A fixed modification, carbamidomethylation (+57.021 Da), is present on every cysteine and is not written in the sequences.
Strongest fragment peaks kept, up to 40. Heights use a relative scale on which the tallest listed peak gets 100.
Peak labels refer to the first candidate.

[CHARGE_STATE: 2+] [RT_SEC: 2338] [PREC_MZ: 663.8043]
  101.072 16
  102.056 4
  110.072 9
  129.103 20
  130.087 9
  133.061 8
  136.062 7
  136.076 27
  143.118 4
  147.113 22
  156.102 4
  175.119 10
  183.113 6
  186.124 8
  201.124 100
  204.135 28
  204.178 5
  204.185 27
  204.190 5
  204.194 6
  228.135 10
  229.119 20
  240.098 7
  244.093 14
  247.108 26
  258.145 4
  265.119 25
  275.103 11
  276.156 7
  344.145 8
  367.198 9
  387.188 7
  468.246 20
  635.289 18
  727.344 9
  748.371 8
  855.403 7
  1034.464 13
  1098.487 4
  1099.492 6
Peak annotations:
imm. Q: 101.072
y1-H2O: 129.103
y1-NH3: 130.087
imm. Y: 136.076
y1: 147.113
y2-H2O: 186.124
a2: 201.124
y2: 204.135
b2: 229.119
internal-DQ: 244.093
internal-TY-H2O: 247.108
internal-TY: 265.119
b3: 344.145
y3: 367.198
y4: 468.246
y6: 727.344
y7: 855.403
y9: 1098.487
Peptide: DIDQQCVTYGK
ID confidence: 0.99
Other candidates: none in contention
Mods: only the fixed ones | Elemental formula: C55H87N15O21S | Calculated mass: 1325.5922 Da | Matched intensity: 67% | Backbone bonds with an ion: 8 of 10 | Residues whose order the peaks leave open: D1-I2, C6-V7

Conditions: Protease used: trypsin. Spectra from Q Exactive.